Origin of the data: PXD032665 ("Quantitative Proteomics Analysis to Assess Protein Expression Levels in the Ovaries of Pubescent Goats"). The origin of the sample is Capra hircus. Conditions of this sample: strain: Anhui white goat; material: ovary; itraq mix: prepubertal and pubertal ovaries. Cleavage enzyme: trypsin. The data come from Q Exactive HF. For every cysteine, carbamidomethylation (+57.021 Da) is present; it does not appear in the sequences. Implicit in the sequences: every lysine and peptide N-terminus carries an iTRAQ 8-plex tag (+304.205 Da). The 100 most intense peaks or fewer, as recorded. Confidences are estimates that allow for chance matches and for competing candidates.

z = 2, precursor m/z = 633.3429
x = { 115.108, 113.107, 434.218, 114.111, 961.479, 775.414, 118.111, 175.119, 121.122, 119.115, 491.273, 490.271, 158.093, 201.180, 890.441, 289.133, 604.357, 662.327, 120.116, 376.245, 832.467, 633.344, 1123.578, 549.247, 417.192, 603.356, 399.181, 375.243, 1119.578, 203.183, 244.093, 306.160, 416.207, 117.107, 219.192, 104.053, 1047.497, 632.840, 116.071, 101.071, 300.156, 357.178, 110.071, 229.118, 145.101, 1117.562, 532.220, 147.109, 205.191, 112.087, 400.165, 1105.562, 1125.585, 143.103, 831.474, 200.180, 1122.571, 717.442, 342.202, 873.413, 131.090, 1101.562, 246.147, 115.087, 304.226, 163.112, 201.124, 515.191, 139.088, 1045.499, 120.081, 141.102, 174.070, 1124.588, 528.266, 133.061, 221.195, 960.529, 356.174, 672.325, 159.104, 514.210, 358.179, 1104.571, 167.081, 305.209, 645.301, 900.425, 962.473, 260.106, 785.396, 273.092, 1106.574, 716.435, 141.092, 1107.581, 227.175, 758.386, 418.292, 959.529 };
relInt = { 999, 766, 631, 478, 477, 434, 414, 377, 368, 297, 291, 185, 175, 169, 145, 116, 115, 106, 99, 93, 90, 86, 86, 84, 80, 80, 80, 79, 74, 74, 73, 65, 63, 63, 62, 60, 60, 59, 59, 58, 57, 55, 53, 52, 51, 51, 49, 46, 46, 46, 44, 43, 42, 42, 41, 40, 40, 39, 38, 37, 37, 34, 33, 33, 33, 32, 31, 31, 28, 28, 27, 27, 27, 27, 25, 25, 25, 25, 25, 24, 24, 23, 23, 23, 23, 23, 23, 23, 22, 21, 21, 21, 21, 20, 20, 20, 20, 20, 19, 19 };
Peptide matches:
#1 ADILDQMR	confident, 99%
Modifications: only the fixed ones
Calculated monoisotopic mass: 1264.6752 Da
Precursor error: -3.1 ppm
Matched intensity: 70%
Protein's organism: Capra hircus
Precursor neutral mass: 1264.671 Da
Explained peaks:
y1: 175.119
y2: 306.160
y3: 434.218
y4: 549.247
y5: 662.327
y6: 775.414
y7: 890.441
b1: 376.245
b2: 491.273
b3: 604.357
b4: 717.442
b5: 832.467
b6: 960.529
y1-17: 158.093
y2-17: 289.133
y3-18: 416.207
y3-17: 417.192
y4-17: 532.220
y5-17: 645.301
y6-17: 758.386
y7-17: 873.413
prec^2: 633.344
int. DI-28: 201.124
int. IL: 227.175
int. DI: 229.118
int. DQ: 244.093
int. QM: 260.106
int. DIL: 342.202
int. LDQ: 357.178
imm Q: 101.071
imm M: 104.053
imm R-17: 112.087
reporter: 113.107
reporter: 114.111
reporter: 115.108
reporter: 117.107
reporter: 118.111
reporter: 119.115
reporter: 120.116
reporter: 121.122
int. LDQ 13C: 358.179